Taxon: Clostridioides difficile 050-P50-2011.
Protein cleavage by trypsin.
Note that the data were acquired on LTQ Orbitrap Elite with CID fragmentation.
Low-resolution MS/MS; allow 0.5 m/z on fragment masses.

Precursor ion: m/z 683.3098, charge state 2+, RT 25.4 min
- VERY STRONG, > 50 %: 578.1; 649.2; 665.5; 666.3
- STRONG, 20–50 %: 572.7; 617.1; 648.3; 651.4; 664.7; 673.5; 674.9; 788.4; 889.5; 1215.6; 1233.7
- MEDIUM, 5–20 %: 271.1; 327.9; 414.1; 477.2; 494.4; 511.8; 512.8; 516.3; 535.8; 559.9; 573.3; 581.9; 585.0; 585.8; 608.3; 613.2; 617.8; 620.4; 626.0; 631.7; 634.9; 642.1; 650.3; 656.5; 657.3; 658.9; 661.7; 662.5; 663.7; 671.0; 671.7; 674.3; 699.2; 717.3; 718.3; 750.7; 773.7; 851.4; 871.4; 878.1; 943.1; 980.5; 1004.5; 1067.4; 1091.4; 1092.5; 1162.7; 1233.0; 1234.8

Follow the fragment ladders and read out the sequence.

Precursor neutral mass is 1364.605 Da (m/z 683.3098, charge state 2+).

y series, C-terminal end first, starting from the mass of water plus a proton (19.018):
y 477.2: +458.2 = residues not identified by this step
y 578.1: +100.9 = T
y 649.2: +71.1 = A
y 851.4: +202.2 = possibly A + M, or C + V, or D + S, or T + T (order not shown)
y 980.5: +129.1 = E
y 1067.4: +86.9 = S
Gap from the last y ion to MH+: 298.2 = residues not identified by this step

b ladder, starting at 1.007 for a proton, read from the N-terminus:
b 717.3: +716.3 = residues not identified by this step
b 788.4: +71.1 = A
b 889.5: +101.1 = T
b 1004.5: +115.0 = D
b 1091.4: +86.9 = S
b 1162.7: +71.3 = A
b 1233.7: +71.0 = A
Mass difference, last b ion to MH+ minus H2O: 113.9 = N

These singly charged ions give only part of the sequence: {298.2}SE{202.2}ATDSAAN.

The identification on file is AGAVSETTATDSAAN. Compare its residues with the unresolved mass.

298.2: AGAV, 298.164 by calculation
202.2: TT, 202.095 by calculation
Whole peptide: calculated 1364.606 Da, measured 1364.605.

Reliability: 99%
Labelled peaks:
| m/z | ion |
|---|---|
| 477.2 | y5 |
| 578.1 | y6 |
| 649.2 | y7 |
| 851.4 | y9 |
| 980.5 | y10 |
| 1067.4 | y11 |
| 717.3 | b8 |
| 788.4 | b9 |
| 889.5 | b10 |
| 1004.5 | b11 |
| 1091.4 | b12 |
| 1162.7 | b13 |
| 1233.7 | b14 |
| 871.4 | b10-H2O |
| 1215.6 | b14-H2O |
| 271.1 | a4 |
| 650.3 | y7 M+1 |
| 1234.8 | b14 M+1 |